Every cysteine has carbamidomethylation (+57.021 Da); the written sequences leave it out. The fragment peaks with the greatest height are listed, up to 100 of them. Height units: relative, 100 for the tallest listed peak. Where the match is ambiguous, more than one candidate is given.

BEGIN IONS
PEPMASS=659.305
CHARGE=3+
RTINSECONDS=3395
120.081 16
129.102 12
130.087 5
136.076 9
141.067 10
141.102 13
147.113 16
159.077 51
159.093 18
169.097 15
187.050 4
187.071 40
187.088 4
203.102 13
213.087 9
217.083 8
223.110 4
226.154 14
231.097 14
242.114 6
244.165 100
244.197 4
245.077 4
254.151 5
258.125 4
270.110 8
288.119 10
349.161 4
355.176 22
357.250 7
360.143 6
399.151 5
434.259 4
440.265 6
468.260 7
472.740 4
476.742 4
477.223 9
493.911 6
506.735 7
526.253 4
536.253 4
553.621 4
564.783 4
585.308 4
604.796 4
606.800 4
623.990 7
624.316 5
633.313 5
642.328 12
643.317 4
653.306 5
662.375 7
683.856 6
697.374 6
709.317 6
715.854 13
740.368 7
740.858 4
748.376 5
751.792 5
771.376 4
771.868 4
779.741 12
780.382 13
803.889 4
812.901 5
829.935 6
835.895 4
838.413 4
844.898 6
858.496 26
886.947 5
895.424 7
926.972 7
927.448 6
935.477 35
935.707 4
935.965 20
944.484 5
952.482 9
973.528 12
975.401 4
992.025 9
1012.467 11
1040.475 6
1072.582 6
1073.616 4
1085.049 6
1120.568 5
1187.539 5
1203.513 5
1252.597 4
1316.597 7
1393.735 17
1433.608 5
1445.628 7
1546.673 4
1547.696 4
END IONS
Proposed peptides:
1) DATEEFAM[Oxidation]LHDDEVIPK - firm
Calculated mass: 1974.8881 Da; Share of listed intensity explained: 43%; Bonds covered: 10 of 16; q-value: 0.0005; Protein: fumarate reductase (NADH) (AO090005000592, Q2US30); Protein's organism: Aspergillus oryzae; Precursor neutral mass: 1974.893 Da; Residues whose order the peaks leave open: D1-A2, M8-L9, H10-V14
Annotated peaks: F immonium (120.08), y1-H2O (129.10), y1-NH3 (130.09), y1 (147.11), a2 (159.08), b2 (187.07), y2-H2O (226.15), y2 (244.17), b3-H2O (270.11), b3 (288.12), y3 (357.25), internal-TEE (360.14), b4-H2O (399.15), y8^2+ (476.74), y10^2+ (606.80), y11-H2O^2+ (633.31), y11^2+ (642.33), precursor-H2O^3+ (653.31), y12-CH4SO^2+ (683.86), y12^2+ (715.85), y13-CH4SO^2+ (748.38), b13-H2O^2+ (751.79), y13-H2O^2+ (771.38), y13-NH3^2+ (771.87), y13^2+ (780.38), y14-CH4SO^2+ (812.90), y14-H2O^2+ (835.90), y14^2+ (844.90), y15^2+ (895.42), y8 (952.48)
Probable co-eluting peptide: ADLPAWLPNHQPSHVDPVVESTVK/4 at m/z 659.84, with y4 (434.26), y6 (662.38), y8 (858.50), y9 (973.53), y13 (1393.74)

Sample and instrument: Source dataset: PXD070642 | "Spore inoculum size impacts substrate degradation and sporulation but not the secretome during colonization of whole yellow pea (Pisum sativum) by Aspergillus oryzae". The study covers Lathyrus oleraceus and Aspergillus oryzae RIB40. Aqueous extracts of colonized peas; SDC lysis, TCEP/CAA reduction-alkylation, Lys-C/trypsin digestion, C18 cleanup; nanoLC C18 85 min gradient, Orbitrap Exploris 480 DDA HCD, technical triplicates. Experimental condition: material: aqueous extract of colonized pea; time: 7 days; medium: whole yellow pea (solid-state fermentation). Proteins were subjected to digestion with trypsin. Instrument: Orbitrap Exploris 480.